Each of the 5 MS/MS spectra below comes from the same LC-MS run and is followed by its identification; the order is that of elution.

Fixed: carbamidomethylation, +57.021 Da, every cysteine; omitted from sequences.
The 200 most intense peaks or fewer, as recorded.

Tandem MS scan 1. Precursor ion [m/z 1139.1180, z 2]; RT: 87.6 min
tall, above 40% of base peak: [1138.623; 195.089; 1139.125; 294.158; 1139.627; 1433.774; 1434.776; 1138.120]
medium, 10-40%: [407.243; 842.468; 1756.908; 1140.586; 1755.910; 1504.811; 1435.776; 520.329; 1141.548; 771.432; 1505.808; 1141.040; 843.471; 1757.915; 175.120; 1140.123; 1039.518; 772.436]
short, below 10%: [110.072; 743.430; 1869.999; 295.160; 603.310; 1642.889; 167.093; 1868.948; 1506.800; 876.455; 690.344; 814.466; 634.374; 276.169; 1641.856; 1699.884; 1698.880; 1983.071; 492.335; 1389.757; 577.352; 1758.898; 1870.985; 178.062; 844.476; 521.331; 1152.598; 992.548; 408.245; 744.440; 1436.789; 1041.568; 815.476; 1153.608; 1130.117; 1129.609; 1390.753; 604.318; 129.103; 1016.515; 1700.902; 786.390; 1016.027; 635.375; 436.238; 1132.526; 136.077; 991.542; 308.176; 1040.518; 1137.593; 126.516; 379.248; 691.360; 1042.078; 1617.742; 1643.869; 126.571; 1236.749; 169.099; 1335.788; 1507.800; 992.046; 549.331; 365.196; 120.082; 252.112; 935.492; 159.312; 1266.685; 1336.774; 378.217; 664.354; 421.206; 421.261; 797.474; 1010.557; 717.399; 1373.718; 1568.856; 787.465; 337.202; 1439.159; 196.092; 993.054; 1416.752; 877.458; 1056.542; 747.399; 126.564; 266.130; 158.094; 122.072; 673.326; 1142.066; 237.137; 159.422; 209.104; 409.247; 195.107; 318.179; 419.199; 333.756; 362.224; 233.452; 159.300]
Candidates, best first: {"GHVLLGGHAPALIYSVSPTETR picked at isotope +2": "99%"}
Modified residues: none | Theoretical neutral mass: 2274.2121 Da | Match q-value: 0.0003 | Protein: Squalene epoxidase ERG1 (ERG1, Q92206)
Peak labels:
mz,ion
175.120,y1
276.169,y2
603.310,y5
690.344,y6
876.455,y8
1039.518,y9
1152.598,y10
1433.774,y13
717.399,y13^2+
1504.811,y14
1641.856,y15
1698.880,y16
1755.910,y17
991.542,y19^2+
195.089,b2
294.158,b3
407.243,b4
520.329,b5
577.352,b6
634.374,b7
771.432,b8
842.468,b9
1010.557,b11
1236.749,b13
158.094,y1-17
673.326,y6-17
1416.752,y13-17
992.548,b11-18
167.093,a2
379.248,a4
492.335,a5
1129.609,prec-17^2+
1138.120,prec^2+
169.099,AP internal
209.104,HA internal
237.137,HV internal
252.112,GGH internal
365.196,LGGH internal
110.072,H immonium
136.077,Y immonium
196.092,b2 isotope
295.160,b3 isotope
408.245,b4 isotope
409.247,b4 2nd isotope
521.331,b5 isotope
604.318,y5 isotope
635.375,b7 isotope
772.436,b8 isotope
843.471,b9 isotope
844.476,b9 2nd isotope
877.458,y8 isotope
992.046,y19^2+ isotope
1040.518,y9 isotope
1130.117,prec-17^2+ isotope
1138.623,prec^2+ isotope
1139.125,prec^2+ 2nd isotope
1139.627,prec^2+ 3rd isotope
1153.608,y10 isotope
1434.776,y13 isotope
1435.776,y13 2nd isotope
1436.789,y13 3rd isotope
1505.808,y14 isotope
1506.800,y14 2nd isotope
1507.800,y14 3rd isotope
1699.884,y16 isotope
1700.902,y16 2nd isotope
1756.908,y17 isotope
1757.915,y17 2nd isotope

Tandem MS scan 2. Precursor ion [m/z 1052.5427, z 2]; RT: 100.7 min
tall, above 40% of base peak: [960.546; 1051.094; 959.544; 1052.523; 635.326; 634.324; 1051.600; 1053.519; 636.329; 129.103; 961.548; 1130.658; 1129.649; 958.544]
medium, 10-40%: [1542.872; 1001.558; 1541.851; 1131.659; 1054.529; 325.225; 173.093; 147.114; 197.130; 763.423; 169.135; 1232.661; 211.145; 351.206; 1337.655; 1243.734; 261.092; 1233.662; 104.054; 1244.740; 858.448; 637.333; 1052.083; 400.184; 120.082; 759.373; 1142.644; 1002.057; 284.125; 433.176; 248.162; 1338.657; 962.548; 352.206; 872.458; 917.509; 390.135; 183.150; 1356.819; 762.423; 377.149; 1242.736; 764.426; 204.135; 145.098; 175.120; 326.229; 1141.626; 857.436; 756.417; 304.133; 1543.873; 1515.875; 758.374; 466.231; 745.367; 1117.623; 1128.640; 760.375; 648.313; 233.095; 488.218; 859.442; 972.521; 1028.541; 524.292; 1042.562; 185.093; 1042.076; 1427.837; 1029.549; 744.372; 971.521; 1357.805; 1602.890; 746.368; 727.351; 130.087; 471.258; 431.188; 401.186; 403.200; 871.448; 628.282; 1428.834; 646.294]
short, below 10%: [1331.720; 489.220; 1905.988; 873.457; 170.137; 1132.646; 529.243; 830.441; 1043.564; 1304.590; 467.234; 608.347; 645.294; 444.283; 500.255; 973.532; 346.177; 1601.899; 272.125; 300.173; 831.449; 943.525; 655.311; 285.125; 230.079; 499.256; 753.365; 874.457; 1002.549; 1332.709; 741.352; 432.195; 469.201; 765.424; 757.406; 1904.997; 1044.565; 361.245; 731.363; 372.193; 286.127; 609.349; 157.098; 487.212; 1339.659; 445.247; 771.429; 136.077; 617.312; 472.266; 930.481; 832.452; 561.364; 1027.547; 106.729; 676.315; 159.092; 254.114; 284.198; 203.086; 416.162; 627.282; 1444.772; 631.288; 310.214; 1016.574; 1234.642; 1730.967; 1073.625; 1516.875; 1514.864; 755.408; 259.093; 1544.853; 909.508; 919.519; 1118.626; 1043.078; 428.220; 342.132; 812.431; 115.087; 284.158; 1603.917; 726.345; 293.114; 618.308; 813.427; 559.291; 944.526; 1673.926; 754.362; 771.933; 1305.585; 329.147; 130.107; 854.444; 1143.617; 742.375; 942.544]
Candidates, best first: {"TAMEEPLVDTVNNQSLITK picked at isotope +1": "90%"}
Modified residues: none | Theoretical neutral mass: 2102.0565 Da | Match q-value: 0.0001 | Protein: Protein-arginine omega-N methyltransferase (HMT1, Q5A943)
Peak labels:
mz,ion
147.114,y1
248.162,y2
361.245,y3
561.364,y5
917.509,y8
1016.574,y9
1117.623,y10
1232.661,y11
1331.720,y12
1541.851,y14
771.429,y14^2+
173.093,b2
304.133,b3
433.176,b4
129.103,y1-18
130.087,y1-17
762.423,y14-18^2+
145.098,a2
104.054,M immonium
130.107,y1-18 isotope
771.933,y14^2+ isotope
1118.626,y10 isotope
1233.662,y11 isotope

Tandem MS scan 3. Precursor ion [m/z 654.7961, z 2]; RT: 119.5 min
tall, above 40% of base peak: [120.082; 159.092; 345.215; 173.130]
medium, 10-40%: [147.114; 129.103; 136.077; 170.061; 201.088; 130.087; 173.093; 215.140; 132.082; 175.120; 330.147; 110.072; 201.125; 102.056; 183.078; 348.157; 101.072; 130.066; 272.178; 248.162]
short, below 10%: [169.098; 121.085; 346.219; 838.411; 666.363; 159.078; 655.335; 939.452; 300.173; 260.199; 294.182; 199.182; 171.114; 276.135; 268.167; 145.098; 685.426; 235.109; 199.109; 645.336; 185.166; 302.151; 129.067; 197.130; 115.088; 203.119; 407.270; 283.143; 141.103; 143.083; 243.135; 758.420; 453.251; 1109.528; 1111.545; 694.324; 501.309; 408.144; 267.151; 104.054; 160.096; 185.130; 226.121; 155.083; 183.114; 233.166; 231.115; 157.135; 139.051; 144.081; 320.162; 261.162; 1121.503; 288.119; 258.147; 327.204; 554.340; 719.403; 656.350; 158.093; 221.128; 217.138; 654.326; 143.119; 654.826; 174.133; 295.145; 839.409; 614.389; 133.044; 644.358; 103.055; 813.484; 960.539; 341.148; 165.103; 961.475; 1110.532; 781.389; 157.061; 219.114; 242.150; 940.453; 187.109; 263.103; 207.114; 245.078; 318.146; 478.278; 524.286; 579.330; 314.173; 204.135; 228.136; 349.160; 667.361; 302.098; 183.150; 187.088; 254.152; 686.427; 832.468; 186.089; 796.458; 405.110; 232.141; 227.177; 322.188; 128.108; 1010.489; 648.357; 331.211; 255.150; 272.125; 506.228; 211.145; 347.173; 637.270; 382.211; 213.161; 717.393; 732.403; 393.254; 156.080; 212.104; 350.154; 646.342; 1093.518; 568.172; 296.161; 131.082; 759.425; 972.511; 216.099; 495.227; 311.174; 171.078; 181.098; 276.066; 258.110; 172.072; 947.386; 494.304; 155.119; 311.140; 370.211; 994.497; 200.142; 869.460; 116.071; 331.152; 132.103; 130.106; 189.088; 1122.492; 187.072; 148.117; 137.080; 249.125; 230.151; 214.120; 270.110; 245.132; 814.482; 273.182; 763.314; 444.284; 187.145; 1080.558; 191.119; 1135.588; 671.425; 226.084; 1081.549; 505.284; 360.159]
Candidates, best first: {"WCDEYFFIK picked at isotope +1": "85%"}
Modified residues: only the fixed ones | Theoretical neutral mass: 1306.5692 Da | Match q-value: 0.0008 | Protein: coproporphyrinogen oxidase (HEM13, Q59MR4)
Peak labels:
mz,ion
147.114,y1
260.199,y2
407.270,y3
554.340,y4
717.393,y5
961.475,y7
1121.503,y8
129.103,y1-18
130.087,y1-17
405.110,CDE internal
408.144,DEY internal
568.172,CDEY internal
102.056,E immonium
120.082,F immonium
133.044,C(cam) immonium
136.077,Y immonium
159.092,W immonium
121.085,F immonium isotope
130.106,y1-18 isotope
137.080,Y immonium isotope
148.117,y1 isotope
160.096,W immonium isotope

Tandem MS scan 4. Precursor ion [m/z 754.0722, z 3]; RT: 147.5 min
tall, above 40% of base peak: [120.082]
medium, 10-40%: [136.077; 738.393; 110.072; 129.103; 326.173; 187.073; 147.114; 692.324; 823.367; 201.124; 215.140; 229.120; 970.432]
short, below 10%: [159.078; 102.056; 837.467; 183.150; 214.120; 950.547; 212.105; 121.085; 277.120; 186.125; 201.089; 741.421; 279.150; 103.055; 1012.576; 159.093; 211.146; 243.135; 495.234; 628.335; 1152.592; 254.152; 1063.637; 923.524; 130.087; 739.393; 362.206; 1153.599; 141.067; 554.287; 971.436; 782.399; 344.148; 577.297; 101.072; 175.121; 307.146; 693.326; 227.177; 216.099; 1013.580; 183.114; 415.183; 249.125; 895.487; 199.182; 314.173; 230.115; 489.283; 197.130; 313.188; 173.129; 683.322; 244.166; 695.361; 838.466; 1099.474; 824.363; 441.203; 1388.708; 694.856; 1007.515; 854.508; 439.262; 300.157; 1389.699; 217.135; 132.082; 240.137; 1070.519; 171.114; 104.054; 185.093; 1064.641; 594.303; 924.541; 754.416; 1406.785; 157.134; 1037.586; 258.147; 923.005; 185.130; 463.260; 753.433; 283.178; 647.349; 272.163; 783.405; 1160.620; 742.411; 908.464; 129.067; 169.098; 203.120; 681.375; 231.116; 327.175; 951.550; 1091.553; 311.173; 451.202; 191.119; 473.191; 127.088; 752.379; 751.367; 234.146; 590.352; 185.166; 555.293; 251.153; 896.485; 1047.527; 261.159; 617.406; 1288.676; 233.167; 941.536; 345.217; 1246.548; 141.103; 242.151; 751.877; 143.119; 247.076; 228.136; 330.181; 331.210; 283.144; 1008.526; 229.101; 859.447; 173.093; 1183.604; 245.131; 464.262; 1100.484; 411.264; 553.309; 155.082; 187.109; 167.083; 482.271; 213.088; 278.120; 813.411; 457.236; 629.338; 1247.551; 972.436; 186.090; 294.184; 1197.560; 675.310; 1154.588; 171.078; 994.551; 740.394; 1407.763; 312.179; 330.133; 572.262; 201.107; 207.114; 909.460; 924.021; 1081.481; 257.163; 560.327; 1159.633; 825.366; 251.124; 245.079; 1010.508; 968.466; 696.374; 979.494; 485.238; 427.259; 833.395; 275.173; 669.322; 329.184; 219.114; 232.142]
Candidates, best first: {"ADLDPLDIDEVLLVGGAAHTPK picked at isotope +1": "99%"}
Modified residues: none | Theoretical neutral mass: 2258.1794 Da | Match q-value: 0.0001 | Protein: Ssz1p (SSZ1, Q5A678)
Peak labels:
mz,ion
147.114,y1
244.166,y2
345.217,y3
482.271,y4
553.309,y5
681.375,y7
738.393,y8
837.467,y9
950.547,y10
1063.637,y11
1406.785,y14
923.005,y18^2+
187.073,b2
300.157,b3
415.183,b4
968.466,b9
129.103,y1-18
130.087,y1-17
464.262,y4-18
695.361,y14-17^2+
159.078,a2
272.163,a3
102.056,E immonium
110.072,H immonium
739.393,y8 isotope
740.394,y8 2nd isotope
838.466,y9 isotope
951.550,y10 isotope
1064.641,y11 isotope

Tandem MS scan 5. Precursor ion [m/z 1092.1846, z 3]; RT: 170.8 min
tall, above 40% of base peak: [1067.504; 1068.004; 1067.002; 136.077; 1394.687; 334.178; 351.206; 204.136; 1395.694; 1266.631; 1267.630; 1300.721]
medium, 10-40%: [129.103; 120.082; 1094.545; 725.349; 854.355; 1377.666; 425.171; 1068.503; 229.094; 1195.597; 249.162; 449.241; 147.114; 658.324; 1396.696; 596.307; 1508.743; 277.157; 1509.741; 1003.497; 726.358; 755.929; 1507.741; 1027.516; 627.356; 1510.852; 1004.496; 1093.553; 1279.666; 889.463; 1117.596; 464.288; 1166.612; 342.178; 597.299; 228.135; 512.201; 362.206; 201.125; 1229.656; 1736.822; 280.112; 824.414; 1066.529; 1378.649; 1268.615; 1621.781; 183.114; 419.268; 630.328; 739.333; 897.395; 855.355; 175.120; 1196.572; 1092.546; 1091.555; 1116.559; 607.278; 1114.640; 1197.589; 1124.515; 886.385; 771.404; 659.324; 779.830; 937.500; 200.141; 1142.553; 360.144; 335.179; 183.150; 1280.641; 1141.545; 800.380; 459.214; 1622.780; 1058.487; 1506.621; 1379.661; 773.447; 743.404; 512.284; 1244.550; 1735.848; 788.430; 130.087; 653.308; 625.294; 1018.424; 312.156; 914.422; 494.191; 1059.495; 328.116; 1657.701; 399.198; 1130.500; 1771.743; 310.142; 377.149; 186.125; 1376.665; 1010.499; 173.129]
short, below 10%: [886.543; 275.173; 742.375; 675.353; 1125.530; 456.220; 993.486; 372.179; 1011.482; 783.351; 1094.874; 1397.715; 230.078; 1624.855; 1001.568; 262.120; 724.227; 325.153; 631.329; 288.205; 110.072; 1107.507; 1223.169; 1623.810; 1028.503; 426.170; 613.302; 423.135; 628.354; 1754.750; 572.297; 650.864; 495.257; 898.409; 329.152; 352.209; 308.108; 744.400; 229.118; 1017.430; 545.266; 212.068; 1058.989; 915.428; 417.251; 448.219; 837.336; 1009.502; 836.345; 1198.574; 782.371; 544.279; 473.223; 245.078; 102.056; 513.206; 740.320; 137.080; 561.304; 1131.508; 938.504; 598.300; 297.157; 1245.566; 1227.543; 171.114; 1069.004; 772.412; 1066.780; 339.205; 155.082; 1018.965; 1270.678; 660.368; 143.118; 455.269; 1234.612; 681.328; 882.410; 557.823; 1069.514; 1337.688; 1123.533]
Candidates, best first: {"VTEELNNNLNPPDDSLNDYLNFDYLFGK picked at isotope +1": "90%", "VTEELNNNLN[Deamidated]PPDDSLNDYLNFDYLFGK": "10%"}
Modified residues: none | Theoretical neutral mass: 3272.5150 Da | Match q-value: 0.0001 | Protein: Meiotic sister chromatid recombination protein 1 (CAALFM_CR09140CA, A0A1D8PTW2)
Peak labels for the first candidate:
mz,ion
147.114,y1
204.136,y2
351.206,y3
464.288,y4
627.356,y5
742.375,y6
889.463,y7
1003.497,y8
1116.559,y9
1279.666,y10
1394.687,y11
1508.743,y12
1621.781,y13
1067.002,y18^2+
201.125,b2
459.214,b4
572.297,b5
800.380,b7
914.422,b8
1027.516,b9
1141.545,b10
129.103,y1-18
130.087,y1-17
186.125,y2-18
334.178,y3-17
725.349,y6-17
1376.665,y11-18
1377.666,y11-17
1058.487,y18-17^2+
183.114,b2-18
312.156,b3-18
782.371,b7-18
783.351,b7-17
897.395,b8-17
1009.502,b9-18
1010.499,b9-17
1123.533,b10-18
1124.515,b10-17
173.129,a2
310.142,PPD internal
328.116,PDD internal
342.178,LNN internal
360.144,TEE internal
372.179,EEL internal
377.149,NFD internal
425.171,PPDD internal
426.170,FDY internal
456.220,LNNN internal
512.201,PPDDS internal
102.056,E immonium
120.082,F immonium
136.077,Y immonium
137.080,Y immonium isotope
335.179,y3-17 isotope
352.209,y3 isotope
513.206,PPDDS internal isotope
628.354,y5 isotope
726.358,y6-17 isotope
915.428,b8 isotope
1004.496,y8 isotope
1058.989,y18-17^2+ isotope
1059.495,y18-17^2+ 2nd isotope
1067.504,y18^2+ isotope
1068.004,y18^2+ 2nd isotope
1068.503,y18^2+ 3rd isotope
1142.553,b10 isotope
1395.694,y11 isotope
1396.696,y11 2nd isotope
1509.741,y12 isotope
1622.780,y13 isotope

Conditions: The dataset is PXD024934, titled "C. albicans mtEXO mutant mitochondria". The material is from Candida albicans. The sample: material: isolated mitochondria; extract: FASP trypsin digest. Proteolysis was carried out with trypsin. Fragmentation by HCD; spectra measured on LTQ Orbitrap Elite.